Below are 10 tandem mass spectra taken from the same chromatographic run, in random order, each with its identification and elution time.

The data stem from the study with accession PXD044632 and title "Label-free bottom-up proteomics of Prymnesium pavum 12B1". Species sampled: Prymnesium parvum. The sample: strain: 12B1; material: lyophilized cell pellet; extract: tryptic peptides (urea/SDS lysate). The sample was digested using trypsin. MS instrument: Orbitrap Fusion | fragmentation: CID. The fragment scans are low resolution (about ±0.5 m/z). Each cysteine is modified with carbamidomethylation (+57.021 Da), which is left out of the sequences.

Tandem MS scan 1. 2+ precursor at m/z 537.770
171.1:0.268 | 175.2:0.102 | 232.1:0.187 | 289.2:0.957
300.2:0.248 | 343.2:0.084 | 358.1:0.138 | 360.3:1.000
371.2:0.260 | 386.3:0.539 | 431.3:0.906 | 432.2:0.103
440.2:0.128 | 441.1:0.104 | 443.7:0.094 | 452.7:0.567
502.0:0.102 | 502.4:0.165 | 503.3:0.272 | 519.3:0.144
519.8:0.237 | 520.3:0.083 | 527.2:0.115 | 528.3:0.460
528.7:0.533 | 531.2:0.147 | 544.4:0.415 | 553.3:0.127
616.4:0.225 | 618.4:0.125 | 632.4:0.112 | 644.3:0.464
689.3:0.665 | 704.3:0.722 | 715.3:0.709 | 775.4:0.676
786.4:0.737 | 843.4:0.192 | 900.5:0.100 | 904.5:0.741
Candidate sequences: {"AVEACLAAGGR": "very strong, 99%"}
Assigned peaks: b2 171.1, y1 175.2, y2 232.1, y3 289.2, b3 300.2, y4-NH3 or a4 343.2, y4 360.3, b4 371.2, y5 431.3, y5 M+1 432.2, y9++ 452.7, y10++ 502.4, parent-H2O++ 528.7, b5 531.2, y6 544.4, a6 616.4, b6 644.3, y7 704.3, b7 715.3, y8 775.4, b8 786.4, b9 843.4, b10 900.5, y9 904.5
RT (min): 37.0

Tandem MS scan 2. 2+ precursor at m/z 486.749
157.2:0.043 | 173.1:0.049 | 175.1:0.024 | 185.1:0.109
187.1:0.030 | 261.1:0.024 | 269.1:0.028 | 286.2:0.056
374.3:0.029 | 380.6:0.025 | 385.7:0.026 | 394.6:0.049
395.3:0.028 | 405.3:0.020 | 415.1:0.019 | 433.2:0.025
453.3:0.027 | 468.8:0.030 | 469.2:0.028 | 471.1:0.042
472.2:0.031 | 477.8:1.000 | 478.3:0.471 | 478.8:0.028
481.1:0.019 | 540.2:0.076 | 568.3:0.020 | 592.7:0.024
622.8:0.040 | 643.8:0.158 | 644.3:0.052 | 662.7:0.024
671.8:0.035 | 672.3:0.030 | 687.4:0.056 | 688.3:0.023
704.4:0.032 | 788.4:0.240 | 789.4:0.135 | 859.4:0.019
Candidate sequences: {"IATFSFMR": "very strong, 99%"}
Assigned peaks: y1 175.1, b2 185.1, b3 286.2, a4 405.3, b4 433.2, y3 453.3, parent-H2O++ 477.8, y4 540.2, y5 687.4, y5 M+1 688.3, y6 788.4, y6 M+1 789.4
RT (min): 86.3

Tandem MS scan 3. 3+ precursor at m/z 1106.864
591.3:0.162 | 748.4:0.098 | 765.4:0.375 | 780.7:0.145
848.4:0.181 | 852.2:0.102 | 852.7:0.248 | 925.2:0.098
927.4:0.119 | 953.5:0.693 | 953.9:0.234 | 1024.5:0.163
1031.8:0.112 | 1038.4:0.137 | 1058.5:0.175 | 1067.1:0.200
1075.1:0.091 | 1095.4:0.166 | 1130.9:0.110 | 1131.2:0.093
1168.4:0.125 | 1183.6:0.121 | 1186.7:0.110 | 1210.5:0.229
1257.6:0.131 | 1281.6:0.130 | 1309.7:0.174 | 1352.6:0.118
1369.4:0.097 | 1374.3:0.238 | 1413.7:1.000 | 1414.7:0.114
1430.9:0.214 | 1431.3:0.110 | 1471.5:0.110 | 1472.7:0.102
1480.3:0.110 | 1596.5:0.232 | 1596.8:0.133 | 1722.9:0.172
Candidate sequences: {"TEEVLEEDLQARPLVGNGSADAATSSSSETVR": "very strong, 99%"}
Assigned peaks: y5 591.3, y7-NH3 or y23-H2O+++ 748.4, y7 765.4, y18++ 848.4, b8-H2O 927.4, y9 953.5, y20++ 953.9, y10 1024.5, y21++ 1031.8, b9 1058.5, y22++ 1067.1, y11 1095.4, y23++ 1130.9, b23++ 1183.6, b10 1186.7, y12 1210.5, b11 1257.6, y13 1281.6, y26++ 1309.7, y27++ 1374.3, b12 1413.7, b12 M+1 1414.7, y28++ 1430.9, y29-H2O++ 1471.5, y29++ 1480.3, y17 1596.8, b15 1722.9
RT (min): 84.2

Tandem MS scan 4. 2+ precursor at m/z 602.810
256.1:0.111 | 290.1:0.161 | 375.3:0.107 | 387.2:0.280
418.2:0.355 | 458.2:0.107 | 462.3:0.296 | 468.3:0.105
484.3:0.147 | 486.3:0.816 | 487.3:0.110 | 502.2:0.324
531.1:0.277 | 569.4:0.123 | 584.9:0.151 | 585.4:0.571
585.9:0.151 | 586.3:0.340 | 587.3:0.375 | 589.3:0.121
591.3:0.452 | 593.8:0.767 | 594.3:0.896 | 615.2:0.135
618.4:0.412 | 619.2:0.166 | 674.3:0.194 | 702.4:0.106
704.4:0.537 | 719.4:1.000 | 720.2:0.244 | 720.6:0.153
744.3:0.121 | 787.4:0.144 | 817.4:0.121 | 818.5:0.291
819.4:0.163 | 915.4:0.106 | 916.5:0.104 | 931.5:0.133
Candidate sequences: {"GSELVTSLQDR": "very strong, 99%"}
Assigned peaks: b3-H2O 256.1, y2 290.1, b4 387.2, y3 418.2, b5-H2O 468.3, b5 486.3, b5 M+1 487.3, b6-H2O 569.4, b6 587.3, parent-H2O++ 594.3, y5 618.4, y5 M+1 619.2, b7 674.3, y6 719.4, y6 M+1 720.2, b8 787.4, y7 818.5, y7 M+1 819.4, b9 915.4, y8 931.5
RT (min): 58.5

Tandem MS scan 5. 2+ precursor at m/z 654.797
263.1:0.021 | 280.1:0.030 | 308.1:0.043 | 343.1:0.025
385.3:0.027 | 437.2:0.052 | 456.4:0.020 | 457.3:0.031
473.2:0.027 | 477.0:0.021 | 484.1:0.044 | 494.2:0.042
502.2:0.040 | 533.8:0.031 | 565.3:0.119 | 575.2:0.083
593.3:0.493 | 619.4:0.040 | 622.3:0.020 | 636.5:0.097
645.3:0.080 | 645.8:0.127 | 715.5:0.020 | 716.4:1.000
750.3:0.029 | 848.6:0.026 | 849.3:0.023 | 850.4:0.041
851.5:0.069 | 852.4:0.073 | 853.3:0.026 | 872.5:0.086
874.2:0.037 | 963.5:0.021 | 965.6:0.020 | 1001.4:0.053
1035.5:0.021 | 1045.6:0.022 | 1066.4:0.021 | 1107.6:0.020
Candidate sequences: {"CFEGVPPPYDK": "very strong, 99%"}
Assigned peaks: a2 280.1, b2 308.1, b3 437.2, b4 494.2, a5 565.3, b5-H2O 575.2, b5 593.3, y5 619.4, parent-H2O++ 645.8, y6 716.4, y8 872.5, y9 1001.4
RT (min): 64.0

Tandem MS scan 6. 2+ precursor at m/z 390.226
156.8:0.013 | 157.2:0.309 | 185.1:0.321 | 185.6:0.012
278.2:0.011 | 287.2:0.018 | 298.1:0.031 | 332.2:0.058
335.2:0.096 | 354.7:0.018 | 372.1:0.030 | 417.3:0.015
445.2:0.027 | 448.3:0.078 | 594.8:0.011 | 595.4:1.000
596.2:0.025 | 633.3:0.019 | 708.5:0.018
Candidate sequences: {"ALFLGMK": "very strong, 99%"}
Assigned peaks: a2 157.2, b2 185.1, y2 278.2, y5++ 298.1, b3 332.2, y3 335.2, b4 445.2, y4 448.3, y5 595.4, y5 M+1 596.2, b6 633.3
RT (min): 77.0

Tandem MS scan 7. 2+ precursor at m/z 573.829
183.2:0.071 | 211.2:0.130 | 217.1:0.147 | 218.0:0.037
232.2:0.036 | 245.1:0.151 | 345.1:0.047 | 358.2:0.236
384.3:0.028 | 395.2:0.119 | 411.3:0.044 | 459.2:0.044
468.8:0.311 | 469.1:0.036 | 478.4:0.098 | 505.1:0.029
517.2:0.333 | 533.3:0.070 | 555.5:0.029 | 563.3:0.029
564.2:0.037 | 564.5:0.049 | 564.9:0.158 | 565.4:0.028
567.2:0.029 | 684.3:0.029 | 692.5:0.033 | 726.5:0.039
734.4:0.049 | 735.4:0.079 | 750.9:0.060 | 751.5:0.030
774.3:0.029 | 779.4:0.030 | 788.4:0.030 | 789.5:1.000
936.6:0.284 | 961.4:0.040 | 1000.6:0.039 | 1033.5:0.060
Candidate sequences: {"IPFPLTPSFK": "very strong, 99%"}
Assigned peaks: a2 183.2, b2 211.2, b3 358.2, y7++ 395.2, y8++ 468.8, y4 478.4, y9++ 517.2, parent-H2O++ 564.9, y6 692.5, y7 789.5, y8 936.6, b9 1000.6, y9 1033.5
RT (min): 97.7

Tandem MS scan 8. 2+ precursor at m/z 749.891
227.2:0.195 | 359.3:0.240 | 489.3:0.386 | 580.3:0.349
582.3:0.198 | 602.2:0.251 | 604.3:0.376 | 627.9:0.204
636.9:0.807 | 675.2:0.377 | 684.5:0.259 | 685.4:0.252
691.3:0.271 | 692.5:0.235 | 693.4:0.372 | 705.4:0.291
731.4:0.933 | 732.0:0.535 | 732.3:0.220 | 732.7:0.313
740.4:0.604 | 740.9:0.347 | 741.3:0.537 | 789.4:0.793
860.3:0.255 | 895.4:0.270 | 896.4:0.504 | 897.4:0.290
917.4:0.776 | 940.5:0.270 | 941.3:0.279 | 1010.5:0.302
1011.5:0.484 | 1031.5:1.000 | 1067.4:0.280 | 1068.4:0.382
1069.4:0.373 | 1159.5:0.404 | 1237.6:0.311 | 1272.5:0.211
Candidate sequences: {"LLLQNGANADQVDK": "very strong, 99%"}
Assigned peaks: b2 227.2, y4 489.3, y11++ 580.3, b5 582.3, y5 604.3, y12-H2O++ 627.9, y12++ 636.9, y6 675.2, y13-H2O++ 684.5, y13++ or b7-NH3 693.4, parent-H2O++ 740.4, y7 789.4, y8 860.3, b9 895.4, y9 917.4, b10 1010.5, y10 1031.5, y11 1159.5, b12 1237.6, y12 1272.5
RT (min): 56.5

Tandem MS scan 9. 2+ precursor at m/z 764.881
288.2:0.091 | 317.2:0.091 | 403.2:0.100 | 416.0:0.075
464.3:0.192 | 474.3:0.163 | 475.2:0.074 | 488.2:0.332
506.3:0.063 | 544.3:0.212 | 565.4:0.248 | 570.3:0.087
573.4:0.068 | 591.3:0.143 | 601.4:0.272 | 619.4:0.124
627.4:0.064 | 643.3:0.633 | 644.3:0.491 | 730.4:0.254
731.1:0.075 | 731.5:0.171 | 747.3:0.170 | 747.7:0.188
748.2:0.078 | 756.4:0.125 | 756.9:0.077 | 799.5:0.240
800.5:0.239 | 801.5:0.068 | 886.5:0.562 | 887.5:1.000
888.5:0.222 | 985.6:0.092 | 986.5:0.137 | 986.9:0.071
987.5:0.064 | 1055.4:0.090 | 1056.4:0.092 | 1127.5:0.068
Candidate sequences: {"(ac)-SSAQQVSPEVAEVR": "very strong, 99%"}
Assigned peaks: b3 288.2, y3 403.2, y4 474.3, b5 544.3, y5 573.4, b6 643.3, b7 730.4, y7 799.5, y8 886.5, y9 985.6, b10 1055.4
RT (min): 66.2

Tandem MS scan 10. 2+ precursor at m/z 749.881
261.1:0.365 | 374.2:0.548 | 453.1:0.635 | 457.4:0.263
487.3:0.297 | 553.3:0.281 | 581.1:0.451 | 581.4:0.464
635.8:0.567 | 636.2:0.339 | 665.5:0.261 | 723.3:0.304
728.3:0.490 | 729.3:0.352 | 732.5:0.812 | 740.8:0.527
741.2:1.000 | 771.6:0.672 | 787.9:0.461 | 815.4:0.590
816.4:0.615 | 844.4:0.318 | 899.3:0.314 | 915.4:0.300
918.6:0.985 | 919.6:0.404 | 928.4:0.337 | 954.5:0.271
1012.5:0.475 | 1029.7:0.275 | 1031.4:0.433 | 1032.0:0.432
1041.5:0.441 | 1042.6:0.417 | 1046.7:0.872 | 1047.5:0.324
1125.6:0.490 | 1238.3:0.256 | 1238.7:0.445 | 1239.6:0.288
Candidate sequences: {"(ac)-ADSHQFGNILLGGK": "very strong, 99%"}
Assigned peaks: y3 261.1, y4 374.2, b4 453.1, y5 487.3, a5 553.3, b5 581.4, y12++ 636.2, b6 728.3, parent-H2O++ 741.2, y8 771.6, b8 899.3, y9 918.6, y9 M+1 919.6, b9 1012.5, y10-NH3 1029.7, y10 1046.7, y10 M+1 1047.5, b10 1125.6, b11 1238.7, b11 M+1 1239.6
RT (min): 91.1